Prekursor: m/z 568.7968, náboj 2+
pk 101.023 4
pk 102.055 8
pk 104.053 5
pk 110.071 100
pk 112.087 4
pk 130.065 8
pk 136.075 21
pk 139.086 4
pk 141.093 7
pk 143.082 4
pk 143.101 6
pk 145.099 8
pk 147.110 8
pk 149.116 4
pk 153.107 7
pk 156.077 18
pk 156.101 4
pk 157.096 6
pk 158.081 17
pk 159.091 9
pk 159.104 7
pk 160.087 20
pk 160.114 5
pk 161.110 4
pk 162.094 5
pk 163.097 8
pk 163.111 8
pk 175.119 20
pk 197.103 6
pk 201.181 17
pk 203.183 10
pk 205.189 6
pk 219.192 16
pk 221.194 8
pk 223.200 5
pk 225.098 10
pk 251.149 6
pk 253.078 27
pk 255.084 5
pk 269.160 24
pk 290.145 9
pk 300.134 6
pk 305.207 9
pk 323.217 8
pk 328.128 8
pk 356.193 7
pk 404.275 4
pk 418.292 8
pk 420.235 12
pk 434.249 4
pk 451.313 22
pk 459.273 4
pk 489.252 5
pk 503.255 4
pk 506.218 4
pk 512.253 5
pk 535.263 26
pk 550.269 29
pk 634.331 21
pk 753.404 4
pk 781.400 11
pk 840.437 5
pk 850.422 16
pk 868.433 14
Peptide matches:
- (+304.21)-DDVFSHL: 95%
PTMs: an iTRAQ 8-plex tag on the N-terminus; Monoisotopic mass: 1135.5816 Da; Precursor error: -2.3 ppm; Matched intensity: 35%; Backbone bonds with an ion: 5 of 6; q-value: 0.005; Stretches of unproven order: H6-L7
Fragment annotation: {"110.071": "H immonium", "251.149": "y2-H2O", "269.160": "y2", "356.193": "y3", "420.235": "b1", "503.255": "y4", "535.263": "b2", "634.331": "b3", "753.404": "a4", "781.400": "b4", "840.437": "a5", "850.422": "b5-H2O", "868.433": "b5"}

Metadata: The sample was prepared from Penaeus vannamei. Recorded for this sample: material: hepatopancreas; treatment: white spot syndrome virus infection; time: 12 h post infection. Digestion protease: trypsin. Analysis was carried out on Q Exactive HF.